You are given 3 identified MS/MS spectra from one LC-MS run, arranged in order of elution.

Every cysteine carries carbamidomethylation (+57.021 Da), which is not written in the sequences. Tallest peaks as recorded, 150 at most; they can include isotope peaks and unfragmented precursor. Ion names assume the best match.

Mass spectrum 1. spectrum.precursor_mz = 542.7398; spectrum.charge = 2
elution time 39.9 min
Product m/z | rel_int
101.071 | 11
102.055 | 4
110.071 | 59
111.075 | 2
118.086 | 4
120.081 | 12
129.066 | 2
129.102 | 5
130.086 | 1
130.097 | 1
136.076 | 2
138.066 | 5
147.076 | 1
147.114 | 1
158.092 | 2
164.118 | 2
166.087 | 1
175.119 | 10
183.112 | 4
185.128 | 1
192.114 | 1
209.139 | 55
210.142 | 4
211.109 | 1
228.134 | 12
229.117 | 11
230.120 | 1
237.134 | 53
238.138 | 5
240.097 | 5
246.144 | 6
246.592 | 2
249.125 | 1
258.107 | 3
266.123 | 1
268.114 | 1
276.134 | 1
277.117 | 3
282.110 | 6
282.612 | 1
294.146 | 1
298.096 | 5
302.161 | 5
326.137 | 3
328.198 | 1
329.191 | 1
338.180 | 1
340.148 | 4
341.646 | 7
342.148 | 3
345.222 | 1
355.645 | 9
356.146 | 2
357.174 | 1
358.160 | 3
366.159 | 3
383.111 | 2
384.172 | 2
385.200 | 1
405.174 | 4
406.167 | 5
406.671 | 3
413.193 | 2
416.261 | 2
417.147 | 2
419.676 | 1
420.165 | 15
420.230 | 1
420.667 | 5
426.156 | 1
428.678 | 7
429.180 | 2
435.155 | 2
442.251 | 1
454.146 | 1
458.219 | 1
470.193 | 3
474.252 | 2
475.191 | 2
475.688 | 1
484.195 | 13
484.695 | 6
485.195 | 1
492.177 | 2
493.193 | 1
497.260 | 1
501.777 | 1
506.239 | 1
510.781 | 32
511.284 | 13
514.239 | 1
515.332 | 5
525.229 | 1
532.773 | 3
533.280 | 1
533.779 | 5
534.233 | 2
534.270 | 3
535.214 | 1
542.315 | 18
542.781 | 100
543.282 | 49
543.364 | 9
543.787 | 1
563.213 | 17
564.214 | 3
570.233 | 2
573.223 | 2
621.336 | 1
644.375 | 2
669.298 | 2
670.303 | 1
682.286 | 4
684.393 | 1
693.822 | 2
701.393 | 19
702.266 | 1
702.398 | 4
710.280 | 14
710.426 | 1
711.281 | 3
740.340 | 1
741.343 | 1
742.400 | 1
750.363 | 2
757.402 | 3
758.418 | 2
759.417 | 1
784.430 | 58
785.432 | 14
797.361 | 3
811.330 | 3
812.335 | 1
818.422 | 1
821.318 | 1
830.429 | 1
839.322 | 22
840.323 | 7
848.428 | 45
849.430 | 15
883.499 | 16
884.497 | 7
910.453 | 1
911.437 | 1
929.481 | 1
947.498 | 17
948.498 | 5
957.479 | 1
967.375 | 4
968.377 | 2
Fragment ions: y1 118.086, y2 246.144, b2 298.096, b3 435.155, b4 492.177, b4++ 246.592, b5 563.213, b5++ 282.110, b6 710.280, b6++ 355.645, b7 839.322, b7++ 420.165, b8 967.375, b8++ 484.195, y2-H2O 228.134, y2-NH3 229.117, y3-H2O 357.174, y3-NH3 358.160, b3-H2O 417.147, b7-H2O 821.318, b8-H2O++ 475.191, a5 535.214, a6 682.286, a7 811.330, internal-HGA 266.123, internal-GAF 276.134, internal-FEQ 405.174, internal-HGAF 413.193, internal-CHGA 426.156, immonium Q 101.071, immonium E 102.055, immonium H 110.071, immonium F 120.081, immonium H isotope 111.075, y2-NH3 isotope 230.120, b5++ isotope 282.612, b6++ isotope 356.146, b7++ isotope 420.667, b8-H2O++ isotope 475.688, b8++ isotope 484.695, b8++ 2nd isotope 485.195, b5 isotope 564.214, b6 isotope 711.281, a7 isotope 812.335, b7 isotope 840.323, b8 isotope 968.377
Rank 1: HCHGAFEQV
Conf.: strong, 90%
Chemical formula: C46H65N15O14S
Order taken from the database: H1-C2
Probably mixed in: HVM(+15.99)GEVAGIR (2+), giving y1 175.119, b2 237.134, y3 345.222, y4 416.261, y5 515.332, b5 570.233, y6 644.375, b6 669.298, y7 701.393, b7 740.340, b8 797.361, y8 848.428, y9 947.498

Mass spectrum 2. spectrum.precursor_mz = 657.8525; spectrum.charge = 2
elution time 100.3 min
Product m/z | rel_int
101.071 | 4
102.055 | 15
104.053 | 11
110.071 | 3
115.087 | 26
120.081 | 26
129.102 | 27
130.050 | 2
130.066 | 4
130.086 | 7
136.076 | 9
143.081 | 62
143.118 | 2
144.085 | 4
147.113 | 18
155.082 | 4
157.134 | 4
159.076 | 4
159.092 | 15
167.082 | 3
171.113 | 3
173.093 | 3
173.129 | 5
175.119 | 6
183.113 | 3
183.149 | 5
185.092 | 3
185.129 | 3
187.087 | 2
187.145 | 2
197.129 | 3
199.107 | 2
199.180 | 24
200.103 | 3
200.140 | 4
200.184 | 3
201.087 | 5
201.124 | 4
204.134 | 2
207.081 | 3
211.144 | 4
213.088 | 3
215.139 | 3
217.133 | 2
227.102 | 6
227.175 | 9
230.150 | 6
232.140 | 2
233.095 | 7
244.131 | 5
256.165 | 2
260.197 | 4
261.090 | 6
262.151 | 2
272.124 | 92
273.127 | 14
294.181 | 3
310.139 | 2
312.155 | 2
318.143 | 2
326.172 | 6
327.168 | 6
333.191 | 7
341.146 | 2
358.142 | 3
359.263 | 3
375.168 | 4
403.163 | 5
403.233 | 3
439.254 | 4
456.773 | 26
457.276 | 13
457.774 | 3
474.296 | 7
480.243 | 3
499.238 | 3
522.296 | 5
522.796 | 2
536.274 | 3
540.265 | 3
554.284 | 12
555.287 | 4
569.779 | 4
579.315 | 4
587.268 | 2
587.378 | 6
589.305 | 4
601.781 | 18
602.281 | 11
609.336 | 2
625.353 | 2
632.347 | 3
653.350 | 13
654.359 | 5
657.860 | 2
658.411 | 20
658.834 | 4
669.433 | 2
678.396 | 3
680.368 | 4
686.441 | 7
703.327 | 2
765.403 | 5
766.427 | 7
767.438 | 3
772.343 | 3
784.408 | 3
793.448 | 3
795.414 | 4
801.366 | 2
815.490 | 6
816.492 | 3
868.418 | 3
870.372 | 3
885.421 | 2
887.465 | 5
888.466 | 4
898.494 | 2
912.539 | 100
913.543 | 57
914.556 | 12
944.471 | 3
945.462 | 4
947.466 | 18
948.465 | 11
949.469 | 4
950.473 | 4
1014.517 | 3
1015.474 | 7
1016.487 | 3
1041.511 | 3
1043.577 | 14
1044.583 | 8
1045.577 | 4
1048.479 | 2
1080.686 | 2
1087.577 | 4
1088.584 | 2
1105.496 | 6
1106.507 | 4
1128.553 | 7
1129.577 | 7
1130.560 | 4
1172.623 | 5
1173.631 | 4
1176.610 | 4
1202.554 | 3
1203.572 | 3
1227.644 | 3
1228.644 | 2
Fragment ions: y1 147.113, y2 260.197, y3 359.263, y4 474.296, y5 587.378, y6 686.441, y7 815.490, y8 912.539, y8++ 456.773, y9 1043.577, y9++ 522.296, y10 1172.623, b2 143.081, b3 272.124, b4 403.163, y1-H2O 129.102, y1-NH3 130.086, a2 115.087, a3 244.131, a4 375.168, internal-AE-CO 173.093, internal-PE-CO 199.107, internal-AE 201.087, internal-PE 227.102, internal-EM-CO 233.095, internal-EM 261.090, internal-PEV 326.172, internal-EMP 358.142, internal-PEVI 439.254, internal-PEVID 554.284, internal-PEVIDV 653.350, immonium E 102.055, immonium M 104.053, b2 isotope 144.085, b3 isotope 273.127, y8++ isotope 457.276, y8++ 2nd isotope 457.774, y9++ isotope 522.796, internal-PEVID isotope 555.287, y7 isotope 816.492, y8 isotope 913.543, y9 isotope 1044.583, y9 2nd isotope 1045.577, y10 isotope 1173.631
Rank 1: AAEMPEVIDVIK
Conf.: very strong, 99%
Chemical formula: C58H99N13O19S
Order taken from the database: none
Probably mixed in: LLTGERPEPTFLVTKPFNPDMVK (4+), giving b2 227.175, y5 589.305, b7 767.438, y8 947.466, y10 1176.610

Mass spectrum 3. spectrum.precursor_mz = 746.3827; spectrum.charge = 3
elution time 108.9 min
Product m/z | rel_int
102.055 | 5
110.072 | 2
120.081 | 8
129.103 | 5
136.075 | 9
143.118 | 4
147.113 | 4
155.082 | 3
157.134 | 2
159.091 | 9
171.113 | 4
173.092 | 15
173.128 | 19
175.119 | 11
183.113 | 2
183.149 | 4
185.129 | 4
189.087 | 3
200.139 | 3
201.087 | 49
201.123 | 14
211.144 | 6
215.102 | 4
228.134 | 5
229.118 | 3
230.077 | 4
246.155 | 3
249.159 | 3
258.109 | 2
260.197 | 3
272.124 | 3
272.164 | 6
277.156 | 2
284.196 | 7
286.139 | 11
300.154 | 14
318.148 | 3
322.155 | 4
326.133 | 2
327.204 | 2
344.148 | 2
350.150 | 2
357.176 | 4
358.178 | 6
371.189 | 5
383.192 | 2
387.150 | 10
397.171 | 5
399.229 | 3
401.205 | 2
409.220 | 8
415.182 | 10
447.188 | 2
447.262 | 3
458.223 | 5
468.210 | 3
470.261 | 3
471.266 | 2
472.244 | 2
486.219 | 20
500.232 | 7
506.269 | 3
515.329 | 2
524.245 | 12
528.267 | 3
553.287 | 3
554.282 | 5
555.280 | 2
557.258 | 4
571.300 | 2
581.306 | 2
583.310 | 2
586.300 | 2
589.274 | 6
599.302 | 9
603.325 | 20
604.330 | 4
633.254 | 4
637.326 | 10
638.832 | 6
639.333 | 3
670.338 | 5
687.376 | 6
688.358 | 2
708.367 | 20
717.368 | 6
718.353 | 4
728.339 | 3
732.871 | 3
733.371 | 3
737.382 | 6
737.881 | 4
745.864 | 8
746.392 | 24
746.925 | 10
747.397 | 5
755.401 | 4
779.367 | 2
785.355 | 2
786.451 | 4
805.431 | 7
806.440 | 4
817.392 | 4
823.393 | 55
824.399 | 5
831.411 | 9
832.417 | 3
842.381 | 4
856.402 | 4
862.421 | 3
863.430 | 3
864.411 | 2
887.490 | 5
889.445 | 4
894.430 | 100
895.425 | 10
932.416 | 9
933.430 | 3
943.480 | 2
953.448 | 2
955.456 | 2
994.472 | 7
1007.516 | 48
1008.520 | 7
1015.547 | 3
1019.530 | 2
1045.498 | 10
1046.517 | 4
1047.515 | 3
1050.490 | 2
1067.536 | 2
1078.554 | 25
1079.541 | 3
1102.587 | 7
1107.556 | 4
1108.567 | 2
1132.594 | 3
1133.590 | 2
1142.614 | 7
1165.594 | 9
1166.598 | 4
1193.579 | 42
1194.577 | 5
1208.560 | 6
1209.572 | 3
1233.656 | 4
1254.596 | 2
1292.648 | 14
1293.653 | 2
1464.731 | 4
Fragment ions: y1 175.119, y3 409.220, y4 506.269, y5 603.325, y6 717.368, y7 831.411, y8 994.472, y9 1107.556, y9++ 554.282, y10 1254.596, y12 1464.731, y12++ 732.871, b2 201.123, b3 272.164, b4 401.205, b5 472.244, y5-NH3 586.300, b2-H2O 183.113, b4-H2O 383.192, b8-H2O 755.401, a2 173.128, immonium E 102.055, immonium Y 136.075, y5 isotope 604.330, y12++ isotope 733.371, y7 isotope 832.417, y9 isotope 1108.567
Rank 1: TVAEATSLPIM(+15.99)LYNNPPAYR
Conf.: strong, 90%
Chemical formula: C100H157N25O31S
Order taken from the database: T1-V2, T6-L8, P9-I10, A18-Y19
Probably mixed in: AEVDALADALDYAR (2+), giving b2 201.087, y2 246.155, b3 300.154, b4 415.182, b5 486.219, y4 524.245, b6 599.302, y5 637.326, b7 670.338, y6 708.367, y7 823.393, b9 856.402, y8 894.430, y9 1007.516, y10 1078.554, y11 1193.579, y12 1292.648

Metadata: A ground-truth metaproteomics dataset built to benchmark statistical methods for differential protein abundance. Six microbes were grown in biological quadruplicate under one or two conditions (temperature, light, medium, or closely related strains) and their peptides were mixed at defined ratios into three background matrices (mouse feces, sterile corn root, gnotobiotic mouse feces), giving 13 mixes of different complexity in quadruplicate; pure cultures were also measured. Proteolysis was carried out with trypsin. The measurements used Orbitrap Exploris 480 as the mass spectrometer and HCD for fragmentation.